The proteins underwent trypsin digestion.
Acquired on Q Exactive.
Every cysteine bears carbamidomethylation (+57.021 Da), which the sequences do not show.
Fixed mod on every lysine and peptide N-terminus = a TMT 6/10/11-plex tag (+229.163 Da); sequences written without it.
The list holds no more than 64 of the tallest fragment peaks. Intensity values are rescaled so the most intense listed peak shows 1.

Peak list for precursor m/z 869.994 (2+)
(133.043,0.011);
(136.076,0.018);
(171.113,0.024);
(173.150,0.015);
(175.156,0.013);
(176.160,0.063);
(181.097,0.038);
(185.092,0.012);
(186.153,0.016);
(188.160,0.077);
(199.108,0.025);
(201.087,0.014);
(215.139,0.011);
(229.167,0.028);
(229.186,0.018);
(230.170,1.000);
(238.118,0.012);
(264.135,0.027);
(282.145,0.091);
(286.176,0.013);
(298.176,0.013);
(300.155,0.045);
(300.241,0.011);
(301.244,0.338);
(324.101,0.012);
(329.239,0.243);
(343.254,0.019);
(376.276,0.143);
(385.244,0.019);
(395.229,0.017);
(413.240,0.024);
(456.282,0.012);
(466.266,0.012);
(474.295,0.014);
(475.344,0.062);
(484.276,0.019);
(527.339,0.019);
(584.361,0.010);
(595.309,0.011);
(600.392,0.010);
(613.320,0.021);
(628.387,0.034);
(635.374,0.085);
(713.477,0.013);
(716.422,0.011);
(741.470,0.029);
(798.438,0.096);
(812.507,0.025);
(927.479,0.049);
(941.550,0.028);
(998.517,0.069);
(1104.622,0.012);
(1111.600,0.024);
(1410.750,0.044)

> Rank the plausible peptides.
1) VPTTLAEYCVK [secure, 99%]

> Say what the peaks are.
y1 = 376.276; y2 = 475.344; y3 = 635.374; y4 = 798.438; y5 = 927.479; y6 = 998.517; y7 = 1111.600; y10 = 1410.750; b1 = 329.239; b3 = 527.339; b4 = 628.387; b5 = 741.470; b6 = 812.507; b7 = 941.550; b8 = 1104.622; a1 = 301.244; a4 = 600.392; a5 = 713.477; int. PT-CO = 171.113; int. PT-H2O = 181.097; int. PT = 199.108; int. AE = 201.087; int. TL = 215.139; int. PTT-H2O = 282.145; int. TLA = 286.176; int. PTT = 300.155; int. YC = 324.101; int. PTTL = 413.240; int. PTTLA = 484.276; int. PTTLAE = 613.320; immonium C(cam) = 133.043; immonium Y = 136.076; whole tag = 230.170

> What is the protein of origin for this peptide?
Ubiquitin-conjugating enzyme E2 R1 (CDC34, P49427), residues 183 to 193.

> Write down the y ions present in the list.
y1, y2, y3, y4, y5, y6, y7 and y10.

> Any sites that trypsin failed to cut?
It has none.

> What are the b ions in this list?
b1, b3, b4, b5, b6, b7 and b8.